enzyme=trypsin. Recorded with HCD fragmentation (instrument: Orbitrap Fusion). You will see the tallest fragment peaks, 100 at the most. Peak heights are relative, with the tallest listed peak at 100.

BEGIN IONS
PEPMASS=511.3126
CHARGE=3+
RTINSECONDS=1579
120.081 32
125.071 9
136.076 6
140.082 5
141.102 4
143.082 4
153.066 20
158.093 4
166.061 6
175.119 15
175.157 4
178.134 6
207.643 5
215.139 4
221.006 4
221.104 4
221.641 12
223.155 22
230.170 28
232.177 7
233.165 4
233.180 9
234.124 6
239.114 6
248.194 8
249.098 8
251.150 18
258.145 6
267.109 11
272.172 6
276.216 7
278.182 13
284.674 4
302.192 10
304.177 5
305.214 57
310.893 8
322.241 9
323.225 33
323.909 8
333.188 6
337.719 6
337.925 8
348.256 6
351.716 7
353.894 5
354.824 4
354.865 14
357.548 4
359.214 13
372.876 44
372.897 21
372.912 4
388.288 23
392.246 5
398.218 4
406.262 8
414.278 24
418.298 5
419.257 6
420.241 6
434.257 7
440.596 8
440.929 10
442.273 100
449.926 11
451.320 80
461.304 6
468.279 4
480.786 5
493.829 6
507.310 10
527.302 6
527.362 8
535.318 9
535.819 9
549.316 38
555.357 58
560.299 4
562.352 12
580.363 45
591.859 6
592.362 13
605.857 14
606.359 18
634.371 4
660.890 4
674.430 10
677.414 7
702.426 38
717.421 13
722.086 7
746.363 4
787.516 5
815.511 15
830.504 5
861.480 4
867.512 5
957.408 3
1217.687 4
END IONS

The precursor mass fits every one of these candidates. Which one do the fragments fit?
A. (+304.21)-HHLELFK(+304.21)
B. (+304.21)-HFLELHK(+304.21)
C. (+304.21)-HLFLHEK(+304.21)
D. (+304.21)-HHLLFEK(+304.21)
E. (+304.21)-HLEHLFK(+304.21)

Chosen: C ((+304.21)-HLFLHEK(+304.21)). Matches (b and y ions) = 3 for A, 6 for B, 12 for C, 4 for D and 5 for E.

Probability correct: 0.95
Matched peaks: F immonium 120.08, b1++ 221.64, b2++ 278.18, cleaved tag 305.21, b3++ 351.72, y3++ 359.21, int. FLH 398.22, a1 414.28, b1 442.27, y1 451.32, a2 527.36, b2 555.36, y2-H2O 562.35, y2 580.36, a3 674.43, b3 702.43, y3 717.42, a4 787.52, b4 815.51, y4 830.50